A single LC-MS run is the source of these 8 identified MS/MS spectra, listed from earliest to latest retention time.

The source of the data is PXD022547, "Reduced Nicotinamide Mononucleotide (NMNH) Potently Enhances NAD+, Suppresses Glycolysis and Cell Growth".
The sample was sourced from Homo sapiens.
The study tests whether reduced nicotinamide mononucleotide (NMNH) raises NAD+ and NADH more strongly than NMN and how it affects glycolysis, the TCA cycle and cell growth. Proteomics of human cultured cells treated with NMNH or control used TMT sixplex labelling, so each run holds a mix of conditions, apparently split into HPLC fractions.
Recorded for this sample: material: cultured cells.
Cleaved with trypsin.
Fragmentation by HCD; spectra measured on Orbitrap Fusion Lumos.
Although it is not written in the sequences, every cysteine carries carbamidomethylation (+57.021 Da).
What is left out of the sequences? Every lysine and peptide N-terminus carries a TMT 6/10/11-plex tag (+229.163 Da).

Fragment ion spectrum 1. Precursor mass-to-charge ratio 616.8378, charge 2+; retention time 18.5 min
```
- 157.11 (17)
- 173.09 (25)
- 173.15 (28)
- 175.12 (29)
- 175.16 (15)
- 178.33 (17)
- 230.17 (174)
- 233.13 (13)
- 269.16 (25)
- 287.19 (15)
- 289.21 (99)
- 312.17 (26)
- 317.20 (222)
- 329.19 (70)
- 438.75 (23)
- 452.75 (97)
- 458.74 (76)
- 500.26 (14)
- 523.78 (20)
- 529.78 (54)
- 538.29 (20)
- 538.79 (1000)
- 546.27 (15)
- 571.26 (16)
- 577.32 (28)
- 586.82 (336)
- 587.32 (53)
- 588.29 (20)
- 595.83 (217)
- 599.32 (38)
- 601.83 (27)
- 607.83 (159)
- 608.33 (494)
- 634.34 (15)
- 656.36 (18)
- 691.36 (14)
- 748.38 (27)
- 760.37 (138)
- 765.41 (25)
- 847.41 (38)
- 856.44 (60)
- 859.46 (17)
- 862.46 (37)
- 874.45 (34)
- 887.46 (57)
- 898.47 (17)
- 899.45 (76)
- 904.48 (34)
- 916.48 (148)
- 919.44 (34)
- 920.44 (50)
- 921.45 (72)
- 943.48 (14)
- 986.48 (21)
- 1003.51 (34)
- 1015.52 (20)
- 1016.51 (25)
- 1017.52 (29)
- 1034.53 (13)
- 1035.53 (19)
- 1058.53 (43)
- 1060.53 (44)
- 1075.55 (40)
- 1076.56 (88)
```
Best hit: SPYGGGRPGR, probability 99%
Chemical formula: C50[13C]4H86N17[15N]O15
Calculated mass: 1231.6625 Da
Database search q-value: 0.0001
Protein's organism: Homo sapiens
Neutral mass: 1231.661 Da
Order not shown by the fragments: P2-Y3, P8-G9
Marked peaks: 157.11 y1-H2O; 175.12 y1; 230.17 intact tag; 289.21 a1; 312.17 y3-NH3; 317.20 b1; 329.19 y3; 452.75 b7++; 458.74 y9++; 529.78 b9++; 577.32 b3; 588.29 internal-PYGGGR; 607.83 p-H2O++; 608.33 p-NH3++; 634.34 b4; 656.36 y7; 691.36 b5; 748.38 b6; 887.46 b7-NH3; 899.45 y9-NH3; 904.48 b7; 916.48 y9

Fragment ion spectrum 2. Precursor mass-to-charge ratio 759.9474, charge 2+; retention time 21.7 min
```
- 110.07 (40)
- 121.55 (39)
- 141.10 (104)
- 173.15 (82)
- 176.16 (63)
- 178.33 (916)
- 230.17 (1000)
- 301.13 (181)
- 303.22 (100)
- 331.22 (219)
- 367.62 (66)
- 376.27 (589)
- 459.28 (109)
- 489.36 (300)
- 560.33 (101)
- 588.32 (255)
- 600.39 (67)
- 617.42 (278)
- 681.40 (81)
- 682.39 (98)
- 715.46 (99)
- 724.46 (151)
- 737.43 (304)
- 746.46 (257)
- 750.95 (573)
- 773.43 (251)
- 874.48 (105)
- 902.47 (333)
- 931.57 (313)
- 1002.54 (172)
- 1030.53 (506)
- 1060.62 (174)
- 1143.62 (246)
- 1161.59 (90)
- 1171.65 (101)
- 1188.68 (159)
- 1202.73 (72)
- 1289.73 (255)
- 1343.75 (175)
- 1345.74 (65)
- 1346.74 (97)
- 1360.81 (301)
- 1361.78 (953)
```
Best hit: TAGDQISQIK, probability 99%
Chemical formula: C60[13C]8H117N15[15N]2O21
Calculated mass: 1517.8819 Da
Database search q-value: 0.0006
Protein's organism: Homo sapiens
Neutral mass: 1517.880 Da
Order not shown by the fragments: A2-G3, D4-S7
Marked peaks: 230.17 intact tag; 303.22 a1; 331.22 b1; 376.27 y1; 459.28 b3; 489.36 y2; 600.39 y3-NH3; 617.42 y3; 750.95 p-H2O++; 874.48 a7; 902.47 b7; 1002.54 a8; 1030.53 b8; 1060.62 y7; 1143.62 b9; 1171.65 y9-NH3; 1188.68 y9

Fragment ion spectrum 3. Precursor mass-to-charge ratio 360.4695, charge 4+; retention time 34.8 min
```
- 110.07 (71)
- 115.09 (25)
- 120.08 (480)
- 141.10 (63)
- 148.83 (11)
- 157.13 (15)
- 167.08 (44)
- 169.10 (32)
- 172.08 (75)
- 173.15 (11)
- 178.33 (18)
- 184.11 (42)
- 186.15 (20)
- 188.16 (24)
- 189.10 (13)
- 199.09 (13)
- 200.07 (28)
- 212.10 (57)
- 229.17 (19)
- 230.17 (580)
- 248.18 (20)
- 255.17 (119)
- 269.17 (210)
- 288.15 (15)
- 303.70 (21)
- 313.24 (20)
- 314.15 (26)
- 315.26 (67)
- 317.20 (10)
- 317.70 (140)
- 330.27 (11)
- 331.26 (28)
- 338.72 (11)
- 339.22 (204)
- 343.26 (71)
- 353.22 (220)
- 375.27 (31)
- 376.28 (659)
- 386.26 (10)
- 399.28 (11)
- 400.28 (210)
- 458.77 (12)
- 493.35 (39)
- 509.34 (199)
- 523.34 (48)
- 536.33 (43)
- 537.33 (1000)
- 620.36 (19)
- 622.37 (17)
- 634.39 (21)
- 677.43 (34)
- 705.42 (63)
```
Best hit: IGHPAPNFK, probability 99%
Chemical formula: C62[13C]8H109N15[15N]2O15
Calculated mass: 1437.8498 Da
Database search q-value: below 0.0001
Protein's organism: Homo sapiens
Neutral mass: 1437.849 Da
Order not shown by the fragments: P6-N7
Marked peaks: 110.07 immonium H; 120.08 immonium F; 141.10 internal-PA-CO; 169.10 internal-PA; 184.11 internal-PN-CO; 212.10 internal-PN; 230.17 intact tag; 269.17 b3++; 315.26 a1; 317.70 b4++; 343.26 b1; 353.22 b5++; 376.28 y1; 400.28 b2; 458.77 b7++; 509.34 a3; 523.34 y2; 537.33 b3; 620.36 y3-NH3; 634.39 b4; 677.43 a5; 705.42 b5

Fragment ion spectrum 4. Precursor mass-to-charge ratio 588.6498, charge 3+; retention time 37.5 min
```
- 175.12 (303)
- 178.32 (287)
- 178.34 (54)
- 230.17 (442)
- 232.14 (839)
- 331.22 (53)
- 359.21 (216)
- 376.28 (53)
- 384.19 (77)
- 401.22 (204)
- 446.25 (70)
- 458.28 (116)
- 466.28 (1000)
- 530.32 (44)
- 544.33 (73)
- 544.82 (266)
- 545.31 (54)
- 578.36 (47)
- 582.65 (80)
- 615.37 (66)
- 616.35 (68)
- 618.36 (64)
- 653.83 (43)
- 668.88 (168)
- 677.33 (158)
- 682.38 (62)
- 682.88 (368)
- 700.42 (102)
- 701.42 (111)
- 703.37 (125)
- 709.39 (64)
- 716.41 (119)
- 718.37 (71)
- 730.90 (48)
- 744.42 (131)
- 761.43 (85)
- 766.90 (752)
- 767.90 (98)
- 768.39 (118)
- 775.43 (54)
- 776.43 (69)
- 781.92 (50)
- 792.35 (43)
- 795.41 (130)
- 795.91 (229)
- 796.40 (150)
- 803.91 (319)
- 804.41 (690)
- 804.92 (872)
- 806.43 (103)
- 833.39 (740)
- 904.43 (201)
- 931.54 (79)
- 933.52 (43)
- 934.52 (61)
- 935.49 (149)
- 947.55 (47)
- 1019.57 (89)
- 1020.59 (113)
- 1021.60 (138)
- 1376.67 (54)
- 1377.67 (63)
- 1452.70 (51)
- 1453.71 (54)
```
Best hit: EVEMDAVGKDGR, probability 99%
Chemical formula: C68[13C]8H128N18[15N]2O25S
Calculated mass: 1762.9289 Da
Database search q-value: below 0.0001
Protein's organism: Homo sapiens
Neutral mass: 1762.928 Da
Order not shown by the fragments: E3-M4, G8-K9
Marked peaks: 175.12 y1; 230.17 intact tag; 232.14 y2; 331.22 a1; 359.21 b1; 458.28 b2; 466.28 y7++; 582.65 p-H2O+++; 653.83 y10++; 703.37 y11++; 709.39 b9++; 718.37 b4; 744.42 y5-NH3; 761.43 y5; 766.90 b10++; 795.41 b11++; 795.91 b11++ isotope; 833.39 b5; 904.43 b6; 931.54 y7

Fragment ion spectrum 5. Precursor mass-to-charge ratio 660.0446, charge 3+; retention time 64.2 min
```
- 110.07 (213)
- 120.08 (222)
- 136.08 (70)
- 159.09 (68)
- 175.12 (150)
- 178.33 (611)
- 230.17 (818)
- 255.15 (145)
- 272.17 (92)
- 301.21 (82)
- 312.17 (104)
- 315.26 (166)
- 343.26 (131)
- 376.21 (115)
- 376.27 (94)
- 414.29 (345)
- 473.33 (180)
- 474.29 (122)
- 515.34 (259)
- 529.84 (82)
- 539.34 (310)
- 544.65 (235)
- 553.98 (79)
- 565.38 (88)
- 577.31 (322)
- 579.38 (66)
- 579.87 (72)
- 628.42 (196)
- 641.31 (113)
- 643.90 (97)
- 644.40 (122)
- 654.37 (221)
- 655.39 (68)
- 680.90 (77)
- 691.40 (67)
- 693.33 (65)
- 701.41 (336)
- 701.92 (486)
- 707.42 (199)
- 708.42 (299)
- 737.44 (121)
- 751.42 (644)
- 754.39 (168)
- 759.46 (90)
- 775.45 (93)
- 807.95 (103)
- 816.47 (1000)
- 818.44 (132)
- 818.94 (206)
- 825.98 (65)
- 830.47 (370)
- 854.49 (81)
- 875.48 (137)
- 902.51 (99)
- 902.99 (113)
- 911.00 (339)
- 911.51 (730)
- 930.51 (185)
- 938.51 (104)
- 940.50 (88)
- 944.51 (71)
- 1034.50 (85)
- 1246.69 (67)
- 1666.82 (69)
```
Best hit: IMLKNVEDFTGPR, probability 99%
Chemical formula: C83[13C]8H150N20[15N]2O24S
Calculated mass: 1977.1123 Da
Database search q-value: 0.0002
Protein's organism: Homo sapiens
Neutral mass: 1977.112 Da
Order not shown by the fragments: L3-K4, F9-G11
Marked peaks: 120.08 immonium F; 175.12 y1; 230.17 intact tag; 255.15 y2-NH3; 272.17 y2; 312.17 y3-NH3; 315.26 a1; 343.26 b1; 474.29 b2; 529.84 b5++; 577.31 y5; 579.38 b6++; 579.87 b6++ isotope; 643.90 b7++; 644.40 b7++ isotope; 654.37 p-NH3+++; 701.41 b8++; 701.92 b8++ isotope; 816.47 b10-H2O++; 818.44 y12++; 818.94 y12++ isotope; 902.51 b12++; 1034.50 y9

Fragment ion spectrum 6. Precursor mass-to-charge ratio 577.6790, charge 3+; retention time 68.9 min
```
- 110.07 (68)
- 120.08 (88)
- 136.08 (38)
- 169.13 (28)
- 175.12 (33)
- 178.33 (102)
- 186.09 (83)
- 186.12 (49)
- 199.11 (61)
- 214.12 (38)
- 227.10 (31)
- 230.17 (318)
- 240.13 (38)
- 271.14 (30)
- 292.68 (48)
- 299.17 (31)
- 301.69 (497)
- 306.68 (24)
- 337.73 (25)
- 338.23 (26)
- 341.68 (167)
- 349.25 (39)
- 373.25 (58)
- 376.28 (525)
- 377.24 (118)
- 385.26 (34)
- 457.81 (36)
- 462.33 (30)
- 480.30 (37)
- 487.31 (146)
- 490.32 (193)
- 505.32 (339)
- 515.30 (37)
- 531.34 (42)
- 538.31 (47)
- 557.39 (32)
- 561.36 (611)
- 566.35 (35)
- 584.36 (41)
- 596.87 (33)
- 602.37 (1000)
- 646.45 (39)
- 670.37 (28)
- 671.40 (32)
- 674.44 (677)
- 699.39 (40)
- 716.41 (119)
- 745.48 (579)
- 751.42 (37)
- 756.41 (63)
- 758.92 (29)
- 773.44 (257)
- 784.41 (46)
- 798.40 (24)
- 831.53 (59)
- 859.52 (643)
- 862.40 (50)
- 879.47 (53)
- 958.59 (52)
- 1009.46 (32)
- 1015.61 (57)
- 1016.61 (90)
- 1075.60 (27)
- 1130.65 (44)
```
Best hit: FIALANVGNPEK, probability 99%
Chemical formula: C74[13C]8H133N17[15N]2O21
Calculated mass: 1730.0133 Da
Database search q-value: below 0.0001
Protein's organism: Homo sapiens
Neutral mass: 1730.015 Da
Order not shown by the fragments: none
Marked peaks: 120.08 immonium F; 186.09 internal-AN; 186.12 internal-NV-CO; 199.11 internal-PE-CO; 214.12 internal-NV; 227.10 internal-PE; 230.17 intact tag; 271.14 internal-NVG; 292.68 y3-H2O++; 299.17 internal-LAN; 301.69 y3++; 349.25 a1; 376.28 y1; 377.24 b1; 462.33 a2; 487.31 y2-H2O; 490.32 b2; 505.32 y2; 561.36 b3; 584.36 y3-H2O; 602.37 y3; 646.45 a4; 674.44 b4; 699.39 y4-NH3; 716.41 y4; 745.48 b5; 756.41 y5-NH3; 773.44 y5; 831.53 a6; 859.52 b6; 958.59 b7; 1015.61 b8

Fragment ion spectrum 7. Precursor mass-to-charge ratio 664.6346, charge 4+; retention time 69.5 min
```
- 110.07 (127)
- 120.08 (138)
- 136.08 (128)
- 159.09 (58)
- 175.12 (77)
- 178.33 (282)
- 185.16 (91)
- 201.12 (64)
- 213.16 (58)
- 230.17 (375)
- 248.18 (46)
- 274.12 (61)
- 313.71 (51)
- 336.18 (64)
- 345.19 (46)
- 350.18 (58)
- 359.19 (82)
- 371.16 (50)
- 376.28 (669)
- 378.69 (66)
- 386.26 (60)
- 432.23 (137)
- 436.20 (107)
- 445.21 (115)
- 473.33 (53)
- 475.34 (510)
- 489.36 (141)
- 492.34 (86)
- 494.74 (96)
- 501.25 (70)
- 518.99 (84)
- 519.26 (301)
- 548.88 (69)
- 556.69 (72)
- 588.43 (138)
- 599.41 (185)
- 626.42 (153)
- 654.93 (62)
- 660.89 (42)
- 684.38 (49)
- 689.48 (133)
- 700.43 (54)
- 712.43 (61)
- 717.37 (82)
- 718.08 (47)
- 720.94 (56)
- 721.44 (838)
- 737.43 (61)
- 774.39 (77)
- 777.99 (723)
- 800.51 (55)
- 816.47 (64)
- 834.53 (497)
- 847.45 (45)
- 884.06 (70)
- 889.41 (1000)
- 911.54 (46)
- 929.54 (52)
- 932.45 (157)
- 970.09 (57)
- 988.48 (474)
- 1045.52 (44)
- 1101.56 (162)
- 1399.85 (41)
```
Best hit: SDSPTGDVLLDETLKHIK, probability 99%
Chemical formula: C109[13C]12H202N25[15N]3O37
Calculated mass: 2654.5099 Da
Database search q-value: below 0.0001
Protein's organism: Homo sapiens
Neutral mass: 2654.509 Da
Order not shown by the fragments: S1-D2, P4-T5, D11-E12
Marked peaks: 110.07 immonium H; 185.16 internal-VL-CO; 213.16 internal-VL; 230.17 intact tag; 313.71 y3++; 371.16 internal-PTGD; 376.28 y1; 432.23 b2; 489.36 y2; 492.34 y4++; 501.25 b3-H2O; 518.99 y9+++; 519.26 b3; 548.88 y5++; 556.69 y10+++; 599.41 y6++; 626.42 y3; 654.93 y7-H2O++; 712.43 y8-H2O++; 717.37 b5; 721.44 y8++; 774.39 b6; 777.99 y9++; 834.53 y10++; 884.06 y11++; 889.41 b7; 970.09 y13++; 988.48 b8; 1101.56 b9

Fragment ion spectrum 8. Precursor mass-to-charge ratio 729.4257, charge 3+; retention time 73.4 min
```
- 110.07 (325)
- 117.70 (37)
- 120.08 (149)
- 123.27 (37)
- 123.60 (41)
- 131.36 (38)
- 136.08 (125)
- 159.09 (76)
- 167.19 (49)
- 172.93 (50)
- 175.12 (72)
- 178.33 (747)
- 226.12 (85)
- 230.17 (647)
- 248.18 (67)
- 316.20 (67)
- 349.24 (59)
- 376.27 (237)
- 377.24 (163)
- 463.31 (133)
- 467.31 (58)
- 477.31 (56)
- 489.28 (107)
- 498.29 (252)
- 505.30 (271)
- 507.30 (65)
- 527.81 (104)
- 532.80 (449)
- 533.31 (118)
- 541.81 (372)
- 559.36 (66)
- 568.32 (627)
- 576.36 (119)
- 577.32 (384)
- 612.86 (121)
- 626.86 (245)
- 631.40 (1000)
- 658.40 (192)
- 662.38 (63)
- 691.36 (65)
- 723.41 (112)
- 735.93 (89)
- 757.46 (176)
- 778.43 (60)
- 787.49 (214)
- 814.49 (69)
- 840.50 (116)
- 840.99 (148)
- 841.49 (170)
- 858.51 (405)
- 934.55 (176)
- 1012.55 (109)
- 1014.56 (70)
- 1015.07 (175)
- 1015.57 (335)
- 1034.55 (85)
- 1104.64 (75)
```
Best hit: ILSDVTHSAVFGVPASK, probability 99%
Chemical formula: C94[13C]8H166N22[15N]2O28
Calculated mass: 2185.2512 Da
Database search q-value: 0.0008
Protein's organism: Homo sapiens
Neutral mass: 2185.255 Da
Order not shown by the fragments: I1-D4, G12-V13, P14-A15
Marked peaks: 110.07 immonium H; 120.08 immonium F; 230.17 intact tag; 316.20 y4++; 376.27 y1; 463.31 y2; 489.28 b7-H2O++; 498.29 b7++; 532.80 b8-H2O++; 541.81 b8++; 568.32 b9-H2O++; 577.32 b9++; 626.86 b10++; 631.40 y4; 658.40 b4; 723.41 p-H2O+++; 757.46 b5; 778.43 b13++; 787.49 y6; 840.50 b6-H2O; 858.51 b6; 934.55 y7